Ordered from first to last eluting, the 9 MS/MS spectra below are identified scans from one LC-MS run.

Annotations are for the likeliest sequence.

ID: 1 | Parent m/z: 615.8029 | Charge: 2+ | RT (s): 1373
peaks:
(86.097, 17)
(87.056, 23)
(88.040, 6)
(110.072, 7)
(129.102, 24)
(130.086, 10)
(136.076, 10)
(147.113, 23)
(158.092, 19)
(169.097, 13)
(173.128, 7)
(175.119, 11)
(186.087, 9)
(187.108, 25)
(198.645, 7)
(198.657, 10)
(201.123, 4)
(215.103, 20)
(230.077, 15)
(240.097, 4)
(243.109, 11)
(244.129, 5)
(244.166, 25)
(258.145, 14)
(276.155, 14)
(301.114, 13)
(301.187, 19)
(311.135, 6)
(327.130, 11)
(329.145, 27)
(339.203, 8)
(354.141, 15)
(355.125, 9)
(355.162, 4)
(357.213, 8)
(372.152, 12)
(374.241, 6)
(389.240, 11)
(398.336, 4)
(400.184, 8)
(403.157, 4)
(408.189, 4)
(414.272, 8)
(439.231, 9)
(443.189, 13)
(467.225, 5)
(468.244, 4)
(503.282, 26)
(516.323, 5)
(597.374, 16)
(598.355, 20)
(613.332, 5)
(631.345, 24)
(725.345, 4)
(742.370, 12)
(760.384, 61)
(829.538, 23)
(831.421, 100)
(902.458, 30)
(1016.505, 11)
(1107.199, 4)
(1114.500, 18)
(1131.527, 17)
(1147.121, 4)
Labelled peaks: 86.10 -> imm. L/I; 87.06 -> imm. N; 88.04 -> imm. D; 129.10 -> y1-18; 130.09 -> y1-17; 147.11 -> y1; 158.09 -> int. NA-28; 186.09 -> int. NA; 187.11 -> a2; 215.10 -> b2; 230.08 -> int. DN; 243.11 -> int. QN; 258.15 -> y2-18; 276.16 -> y2; 301.11 -> int. DNA; 311.14 -> b3-18; 329.15 -> b3; 354.14 -> int. EQN-18; 372.15 -> int. EQN; 389.24 -> y3; 400.18 -> b4; 443.19 -> int. AEQN; 503.28 -> y4; 613.33 -> y5-18; 631.35 -> y5; 742.37 -> y6-18; 760.38 -> y6; 831.42 -> y7; 902.46 -> y8; 1016.51 -> y9; 1114.50 -> y10-17; 1131.53 -> y10
Peptide: VDNAAEQNIEK
Match confidence: high

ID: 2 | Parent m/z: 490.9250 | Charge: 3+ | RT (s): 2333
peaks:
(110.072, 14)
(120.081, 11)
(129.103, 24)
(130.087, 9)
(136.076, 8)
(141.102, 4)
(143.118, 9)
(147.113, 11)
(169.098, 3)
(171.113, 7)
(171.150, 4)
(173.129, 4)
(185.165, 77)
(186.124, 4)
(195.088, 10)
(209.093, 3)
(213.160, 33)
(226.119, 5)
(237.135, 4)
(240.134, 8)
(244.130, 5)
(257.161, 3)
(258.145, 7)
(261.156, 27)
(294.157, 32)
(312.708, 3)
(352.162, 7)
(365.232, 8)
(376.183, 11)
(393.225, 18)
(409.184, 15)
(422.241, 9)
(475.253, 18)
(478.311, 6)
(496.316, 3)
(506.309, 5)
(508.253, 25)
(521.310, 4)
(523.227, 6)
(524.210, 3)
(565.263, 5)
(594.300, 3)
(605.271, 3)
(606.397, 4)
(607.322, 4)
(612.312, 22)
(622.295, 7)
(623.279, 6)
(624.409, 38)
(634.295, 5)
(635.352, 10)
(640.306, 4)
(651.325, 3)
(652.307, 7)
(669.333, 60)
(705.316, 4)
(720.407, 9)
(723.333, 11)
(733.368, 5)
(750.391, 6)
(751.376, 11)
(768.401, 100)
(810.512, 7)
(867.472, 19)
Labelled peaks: 120.08 -> imm. F; 129.10 -> y1-18; 130.09 -> y1-17; 136.08 -> imm. Y; 147.11 -> y1; 257.16 -> y2-18; 258.15 -> y2-17; 261.16 -> y4^2+; 422.24 -> y3; 521.31 -> y4; 565.26 -> b5; 635.35 -> y5; 705.32 -> b7-18; 723.33 -> b7
Peptide: KYASDTGLNVFQK
Match confidence: fairly high

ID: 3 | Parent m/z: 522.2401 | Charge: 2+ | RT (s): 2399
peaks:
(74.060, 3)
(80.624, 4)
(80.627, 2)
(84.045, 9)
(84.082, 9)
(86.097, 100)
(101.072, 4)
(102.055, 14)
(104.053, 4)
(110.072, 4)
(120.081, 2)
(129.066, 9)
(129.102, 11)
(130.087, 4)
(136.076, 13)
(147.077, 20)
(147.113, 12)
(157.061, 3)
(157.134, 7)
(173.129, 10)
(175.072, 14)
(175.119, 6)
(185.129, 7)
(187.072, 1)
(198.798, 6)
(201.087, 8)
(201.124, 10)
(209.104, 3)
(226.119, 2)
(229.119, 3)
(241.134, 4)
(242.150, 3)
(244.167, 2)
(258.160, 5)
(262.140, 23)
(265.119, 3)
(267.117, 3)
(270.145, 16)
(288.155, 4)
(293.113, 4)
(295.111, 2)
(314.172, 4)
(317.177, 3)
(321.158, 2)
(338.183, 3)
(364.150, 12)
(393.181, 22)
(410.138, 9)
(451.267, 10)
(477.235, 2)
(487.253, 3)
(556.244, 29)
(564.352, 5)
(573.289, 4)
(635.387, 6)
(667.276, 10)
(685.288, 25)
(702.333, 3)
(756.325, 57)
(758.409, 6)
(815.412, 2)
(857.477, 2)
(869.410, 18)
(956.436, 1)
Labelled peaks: 84.05 -> imm. E-18; 84.08 -> imm. K-17; 86.10 -> imm. L/I; 102.06 -> imm. E; 104.05 -> imm. M; 129.10 -> y1-18; 130.09 -> y1-17; 136.08 -> imm. Y; 147.08 -> a2; 147.11 -> y1; 157.06 -> b2-18; 157.13 -> int. LA-28; 173.13 -> int. SL-28; 175.07 -> b2; 185.13 -> int. LA; 201.09 -> int. AE; 201.12 -> int. SL; 262.14 -> y2; 265.12 -> int. EY-28; 267.12 -> int. YM-28; 270.15 -> b3-18; 288.16 -> b3; 293.11 -> int. EY; 295.11 -> int. YM; 314.17 -> int. LAE; 364.15 -> int. AEY; 393.18 -> y3; 410.14 -> int. YMD; 477.24 -> int. LAEY; 556.24 -> y4; 667.28 -> y5-18; 685.29 -> y5; 756.33 -> y6; 869.41 -> y7; 956.44 -> y8
Peptide: SSLAEYMDK
Match confidence: high

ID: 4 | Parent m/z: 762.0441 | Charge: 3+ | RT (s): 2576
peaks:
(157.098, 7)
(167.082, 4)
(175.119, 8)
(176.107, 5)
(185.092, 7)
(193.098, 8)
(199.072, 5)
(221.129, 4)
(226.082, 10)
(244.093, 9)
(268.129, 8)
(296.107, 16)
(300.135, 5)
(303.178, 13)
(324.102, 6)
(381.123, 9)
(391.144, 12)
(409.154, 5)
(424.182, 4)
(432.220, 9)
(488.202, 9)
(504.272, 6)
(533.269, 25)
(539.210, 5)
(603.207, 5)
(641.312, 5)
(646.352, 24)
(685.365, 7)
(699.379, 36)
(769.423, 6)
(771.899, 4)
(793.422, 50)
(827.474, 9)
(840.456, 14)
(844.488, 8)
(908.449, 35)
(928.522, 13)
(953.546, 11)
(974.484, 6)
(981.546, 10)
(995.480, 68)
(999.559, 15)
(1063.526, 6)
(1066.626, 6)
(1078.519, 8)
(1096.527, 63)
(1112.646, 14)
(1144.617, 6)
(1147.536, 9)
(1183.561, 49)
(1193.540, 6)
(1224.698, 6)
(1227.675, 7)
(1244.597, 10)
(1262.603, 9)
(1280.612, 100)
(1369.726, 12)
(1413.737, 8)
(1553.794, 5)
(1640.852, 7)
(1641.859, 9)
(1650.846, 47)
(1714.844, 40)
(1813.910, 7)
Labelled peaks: 175.12 -> y1; 504.27 -> y4; 685.37 -> y11^2+; 844.49 -> y7; 981.55 -> y8; 1063.53 -> y18^2+; 1144.62 -> y9; 1369.73 -> y11
Peptide: GTPATMQNNPQYHNIITEVR
Match confidence: fairly high

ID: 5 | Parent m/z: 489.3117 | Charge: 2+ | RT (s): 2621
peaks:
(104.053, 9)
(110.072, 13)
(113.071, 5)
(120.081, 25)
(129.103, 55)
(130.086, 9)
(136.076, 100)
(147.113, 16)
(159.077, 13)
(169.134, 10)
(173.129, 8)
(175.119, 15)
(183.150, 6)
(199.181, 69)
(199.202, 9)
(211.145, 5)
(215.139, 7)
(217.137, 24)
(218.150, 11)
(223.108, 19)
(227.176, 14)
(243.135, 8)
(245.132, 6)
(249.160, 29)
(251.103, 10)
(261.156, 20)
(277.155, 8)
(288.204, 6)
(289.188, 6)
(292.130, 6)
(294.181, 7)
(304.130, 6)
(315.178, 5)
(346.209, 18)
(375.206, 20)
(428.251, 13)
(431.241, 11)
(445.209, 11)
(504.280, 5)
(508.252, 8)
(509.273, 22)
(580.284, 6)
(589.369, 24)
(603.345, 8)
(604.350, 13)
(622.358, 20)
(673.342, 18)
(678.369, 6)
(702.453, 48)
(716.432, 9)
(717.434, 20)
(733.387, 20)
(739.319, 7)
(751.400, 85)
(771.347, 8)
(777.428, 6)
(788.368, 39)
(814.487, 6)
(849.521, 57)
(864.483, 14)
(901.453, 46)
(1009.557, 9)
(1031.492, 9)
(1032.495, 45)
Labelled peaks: 120.08 -> imm. F; 175.12 -> y1; 288.20 -> y2; 589.37 -> y5; 702.45 -> y6; 849.52 -> y7
Peptide: KFITLSLR
Match confidence: fairly high
Looks chimeric with: LIELYGAAK/2 at m/z 489.29, with 147.11 -> y1; 218.15 -> y2; 227.18 -> b2; 289.19 -> y3; 346.21 -> y4; 509.27 -> y5; 622.36 -> y6; 751.40 -> y7; 864.48 -> y8

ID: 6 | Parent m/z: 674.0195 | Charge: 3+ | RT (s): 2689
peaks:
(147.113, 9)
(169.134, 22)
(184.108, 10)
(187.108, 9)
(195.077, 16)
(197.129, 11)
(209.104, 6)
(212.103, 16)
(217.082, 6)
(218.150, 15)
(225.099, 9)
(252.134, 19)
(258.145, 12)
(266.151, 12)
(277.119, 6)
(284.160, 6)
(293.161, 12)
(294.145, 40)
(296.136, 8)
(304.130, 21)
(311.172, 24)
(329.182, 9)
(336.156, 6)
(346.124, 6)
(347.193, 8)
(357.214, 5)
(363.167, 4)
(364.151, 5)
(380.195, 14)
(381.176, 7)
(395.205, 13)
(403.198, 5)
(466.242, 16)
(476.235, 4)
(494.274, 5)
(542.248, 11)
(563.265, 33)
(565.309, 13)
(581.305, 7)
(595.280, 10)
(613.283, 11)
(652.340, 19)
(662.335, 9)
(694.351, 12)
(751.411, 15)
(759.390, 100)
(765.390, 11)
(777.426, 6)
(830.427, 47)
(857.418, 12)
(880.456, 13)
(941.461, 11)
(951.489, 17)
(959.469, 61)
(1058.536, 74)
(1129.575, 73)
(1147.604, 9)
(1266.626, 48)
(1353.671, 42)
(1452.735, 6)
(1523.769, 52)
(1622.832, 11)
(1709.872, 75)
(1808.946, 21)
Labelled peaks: 147.11 -> y1; 169.13 -> int. PV-28; 184.11 -> a2; 187.11 -> int. VS; 195.08 -> b2-17; 197.13 -> int. PV; 209.10 -> int. HA; 212.10 -> b2; 217.08 -> int. SE; 218.15 -> y2; 225.10 -> int. SH; 258.15 -> int. SVA; 266.15 -> int. PVS-18; 284.16 -> int. PVS; 293.16 -> b3-18; 294.15 -> b3-17; 296.14 -> int. SHA; 311.17 -> b3; 329.18 -> y3-18; 346.12 -> int. SEE; 347.19 -> y3; 357.21 -> int. VSVA; 380.20 -> y7^2+; 381.18 -> b4-17; 395.21 -> int. AVSH; 476.24 -> y4; 542.25 -> int. PVSEE; 563.27 -> y5; 613.28 -> int. PVSEEA; 662.34 -> y6; 759.39 -> y7; 830.43 -> y8; 941.46 -> y9-18; 959.47 -> y9; 1058.54 -> y10; 1129.58 -> y11; 1266.63 -> y12; 1353.67 -> y13; 1452.74 -> y14; 1523.77 -> y15; 1622.83 -> y16; 1709.87 -> y17; 1808.95 -> y18
Peptide: NPVSVAVSHAVEAPVSEEAK
Match confidence: high

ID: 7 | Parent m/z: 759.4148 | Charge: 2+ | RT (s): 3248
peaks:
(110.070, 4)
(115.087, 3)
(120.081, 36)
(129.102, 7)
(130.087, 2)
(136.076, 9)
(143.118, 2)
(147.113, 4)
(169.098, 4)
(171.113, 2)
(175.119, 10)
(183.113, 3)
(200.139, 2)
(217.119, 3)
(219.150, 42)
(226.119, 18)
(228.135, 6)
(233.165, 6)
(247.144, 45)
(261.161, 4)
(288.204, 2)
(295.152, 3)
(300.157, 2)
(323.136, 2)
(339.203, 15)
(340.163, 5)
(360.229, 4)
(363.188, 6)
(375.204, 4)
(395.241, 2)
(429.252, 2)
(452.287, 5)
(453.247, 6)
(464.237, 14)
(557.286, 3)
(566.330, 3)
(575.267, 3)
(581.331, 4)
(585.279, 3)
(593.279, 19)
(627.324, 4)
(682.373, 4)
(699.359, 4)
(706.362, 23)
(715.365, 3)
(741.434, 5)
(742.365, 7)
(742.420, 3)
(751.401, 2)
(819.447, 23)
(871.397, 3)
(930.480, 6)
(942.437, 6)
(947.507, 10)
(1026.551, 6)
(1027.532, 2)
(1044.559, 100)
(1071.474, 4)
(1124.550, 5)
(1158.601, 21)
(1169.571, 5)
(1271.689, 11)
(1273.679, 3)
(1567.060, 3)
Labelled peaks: 120.08 -> imm. F; 129.10 -> y1-18; 130.09 -> y1-17; 147.11 -> y1; 200.14 -> int. IN-28; 219.15 -> a2; 226.12 -> int. PQ; 228.14 -> int. IN; 233.17 -> int. FI-28; 247.14 -> b2; 261.16 -> int. FI; 339.20 -> int. PQI; 340.16 -> int. NPQ; 360.23 -> b3; 363.19 -> y3; 375.20 -> int. FIN; 452.29 -> int. PQII; 453.25 -> int. INPQ; 464.24 -> y4; 575.27 -> y5-18; 581.33 -> int. PQIIE; 593.28 -> y5; 706.36 -> y6; 819.45 -> y7; 930.48 -> y8-17; 947.51 -> y8; 1026.55 -> y9-18; 1027.53 -> y9-17; 1044.56 -> y9; 1158.60 -> y10; 1271.69 -> y11
Peptide: VFINPQIIETSEK
Match confidence: high
Looks chimeric with: VAEFEAEDAAYFR/2 at m/z 759.35, with 171.11 -> b2; 175.12 -> y1; 300.16 -> b3; 627.32 -> y5; 871.40 -> y7; 942.44 -> y8; 1071.47 -> y9

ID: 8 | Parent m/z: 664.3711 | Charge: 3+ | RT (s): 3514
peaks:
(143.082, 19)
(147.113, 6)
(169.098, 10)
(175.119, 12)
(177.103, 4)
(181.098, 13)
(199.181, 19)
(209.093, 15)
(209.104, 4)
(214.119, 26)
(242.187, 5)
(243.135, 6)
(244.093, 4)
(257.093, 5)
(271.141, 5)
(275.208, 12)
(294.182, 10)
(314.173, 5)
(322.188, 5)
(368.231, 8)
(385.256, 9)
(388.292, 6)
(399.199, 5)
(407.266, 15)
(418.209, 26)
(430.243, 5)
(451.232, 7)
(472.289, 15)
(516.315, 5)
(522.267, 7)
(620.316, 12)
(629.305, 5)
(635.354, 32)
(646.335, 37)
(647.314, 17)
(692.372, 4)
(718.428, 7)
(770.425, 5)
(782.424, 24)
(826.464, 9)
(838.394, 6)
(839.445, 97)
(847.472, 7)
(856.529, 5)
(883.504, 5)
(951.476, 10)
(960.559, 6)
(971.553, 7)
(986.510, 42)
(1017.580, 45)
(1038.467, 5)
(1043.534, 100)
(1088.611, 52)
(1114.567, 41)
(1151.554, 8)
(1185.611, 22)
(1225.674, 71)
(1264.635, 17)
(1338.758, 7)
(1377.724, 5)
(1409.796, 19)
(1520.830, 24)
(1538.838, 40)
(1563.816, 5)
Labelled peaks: 147.11 -> y1; 209.09 -> b2-18; 275.21 -> y2; 314.17 -> int. IEA; 322.19 -> int. AIH; 388.29 -> y3; 451.23 -> int. EAIH; 718.43 -> y6; 826.46 -> y15^2+; 847.47 -> y7; 960.56 -> y8; 1017.58 -> y9; 1088.61 -> y10; 1225.67 -> y11; 1338.76 -> y12; 1409.80 -> y13; 1520.83 -> y14-18; 1538.84 -> y14
Peptide: EPLIEAIHAGLEC[Carbamidomethyl]GIIKK
Match confidence: high
Looks chimeric with: AAAAGFGFYSPLR/2 at m/z 664.34, with 143.08 -> b2; 175.12 -> y1; 214.12 -> b3; 385.26 -> y3; 472.29 -> y4; 635.35 -> y5; 782.42 -> y6; 839.45 -> y7; 986.51 -> y8; 1043.53 -> y9; 1114.57 -> y10; 1185.61 -> y11

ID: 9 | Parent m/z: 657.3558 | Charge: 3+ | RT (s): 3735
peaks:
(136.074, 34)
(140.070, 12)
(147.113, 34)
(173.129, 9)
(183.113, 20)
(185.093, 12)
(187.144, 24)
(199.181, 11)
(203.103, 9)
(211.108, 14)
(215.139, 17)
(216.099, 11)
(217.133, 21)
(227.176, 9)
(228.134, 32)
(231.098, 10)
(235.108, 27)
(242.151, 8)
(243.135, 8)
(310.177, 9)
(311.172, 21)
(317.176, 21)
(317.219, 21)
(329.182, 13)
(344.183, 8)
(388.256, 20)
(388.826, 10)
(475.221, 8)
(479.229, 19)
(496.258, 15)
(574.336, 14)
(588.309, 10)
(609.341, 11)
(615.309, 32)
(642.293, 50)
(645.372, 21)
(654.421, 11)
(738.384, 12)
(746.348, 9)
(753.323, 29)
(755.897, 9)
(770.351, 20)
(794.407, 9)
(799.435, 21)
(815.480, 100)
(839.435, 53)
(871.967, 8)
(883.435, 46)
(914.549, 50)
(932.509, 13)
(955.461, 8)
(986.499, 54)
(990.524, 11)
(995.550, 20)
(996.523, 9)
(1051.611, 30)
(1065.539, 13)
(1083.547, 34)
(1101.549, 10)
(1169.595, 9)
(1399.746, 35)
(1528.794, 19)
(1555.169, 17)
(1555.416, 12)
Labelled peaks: 147.11 -> y1; 211.11 -> b2-17; 228.13 -> b2; 242.15 -> int. GLA; 311.17 -> b3-18; 317.22 -> y3; 329.18 -> b3; 344.18 -> int. TLE; 388.26 -> y4; 574.34 -> y5; 645.37 -> y6; 755.90 -> y14-18^2+; 815.48 -> y8; 871.97 -> y16^2+; 914.55 -> y9; 1051.61 -> y10; 1399.75 -> y13; 1528.79 -> y14
Peptide: LNTLEFSNHVGLAWAGIK
Match confidence: high
Looks chimeric with: KIIADIYDKDAADSIIIQYGGSMK/4 at m/z 657.85, with 479.23 -> y5; 642.29 -> y6; 654.42 -> b6; 770.35 -> y7; 883.44 -> y8; 932.51 -> b8; 996.52 -> y9

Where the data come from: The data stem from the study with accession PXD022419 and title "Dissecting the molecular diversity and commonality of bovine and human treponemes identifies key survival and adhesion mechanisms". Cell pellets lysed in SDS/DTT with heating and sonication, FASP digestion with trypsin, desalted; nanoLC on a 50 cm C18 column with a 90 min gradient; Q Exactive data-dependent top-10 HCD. Peptides were produced with trypsin as the protease. The instrument was Q Exactive.